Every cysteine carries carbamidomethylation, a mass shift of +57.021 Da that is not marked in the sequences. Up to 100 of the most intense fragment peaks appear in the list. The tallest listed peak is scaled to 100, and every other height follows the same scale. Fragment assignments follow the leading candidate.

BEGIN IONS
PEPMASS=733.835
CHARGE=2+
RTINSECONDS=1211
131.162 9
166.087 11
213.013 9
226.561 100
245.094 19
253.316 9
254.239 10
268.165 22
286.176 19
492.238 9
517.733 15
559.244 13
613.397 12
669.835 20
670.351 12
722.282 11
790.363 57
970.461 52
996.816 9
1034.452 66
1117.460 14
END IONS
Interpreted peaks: 492.238: y(4) | 790.363: y(7) +PNS | 1034.452: y(9) +PM(+15.99) | 517.733: y(9)++ | 286.176: b(3) +VSV | 268.165: b(3)-H2O
Likeliest peptide: VSVM(+15.99)PM(+15.99)PNSSTER, 0.90
Mods: oxidation on M4 and oxidation on M6
Monoisotopic mass: 1465.6541 Da
Intensity explained: 38%
Backbone bonds with an ion: 4 of 12
Protein: Carbohydrate ABC transporter substrate-binding protein, CUT1 family (SAMN02745226_00049, A0A1M7RR52)
Residues: 53-65
Species: Fervidobacterium gondwanense

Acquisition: Taxonomy: Fervidobacterium gondwanense DSM 13020. Protease: trypsin. Which instrument? Orbitrap Exploris 480.